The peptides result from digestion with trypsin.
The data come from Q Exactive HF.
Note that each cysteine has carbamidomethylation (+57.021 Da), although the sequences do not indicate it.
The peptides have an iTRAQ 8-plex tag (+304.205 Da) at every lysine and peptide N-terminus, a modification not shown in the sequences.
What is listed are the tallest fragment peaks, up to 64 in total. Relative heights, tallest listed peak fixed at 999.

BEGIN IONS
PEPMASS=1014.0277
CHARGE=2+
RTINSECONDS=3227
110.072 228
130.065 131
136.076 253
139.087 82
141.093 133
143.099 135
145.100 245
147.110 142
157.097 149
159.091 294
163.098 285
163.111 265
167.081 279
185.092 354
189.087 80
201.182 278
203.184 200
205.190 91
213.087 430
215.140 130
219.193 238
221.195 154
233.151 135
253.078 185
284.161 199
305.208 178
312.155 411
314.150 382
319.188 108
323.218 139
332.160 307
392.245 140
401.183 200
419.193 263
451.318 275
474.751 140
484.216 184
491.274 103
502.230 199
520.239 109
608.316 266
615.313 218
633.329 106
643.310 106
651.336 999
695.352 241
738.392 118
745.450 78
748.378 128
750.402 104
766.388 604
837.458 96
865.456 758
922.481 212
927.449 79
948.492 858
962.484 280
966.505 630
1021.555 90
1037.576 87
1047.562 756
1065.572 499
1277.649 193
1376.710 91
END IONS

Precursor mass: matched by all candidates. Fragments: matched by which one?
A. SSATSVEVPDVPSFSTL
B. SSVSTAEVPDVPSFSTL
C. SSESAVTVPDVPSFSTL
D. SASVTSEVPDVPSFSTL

Which one? C, SSESAVTVPDVPSFSTL.

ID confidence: near certain
What each peak is:
233.151,y2
651.336,y6
750.402,y7
962.484,y9
392.245,b1
608.316,b3
695.352,b4
766.388,b5
865.456,b6
966.505,b7
1065.572,b8
1277.649,b10
1376.710,b11
215.140,y2-18
633.329,y6-18
748.378,b5-18
948.492,b7-18
1047.562,b8-18
738.392,a5
837.458,a6
1037.576,a8
157.097,internal PS-28
167.081,internal PS-18
185.092,internal PS
189.087,internal ST
213.087,internal PD
284.161,internal VPS
312.155,internal VPD
314.150,internal PSF-18
332.160,internal PSF
419.193,internal PSFS
520.239,internal PSFST
643.310,internal PDVPSF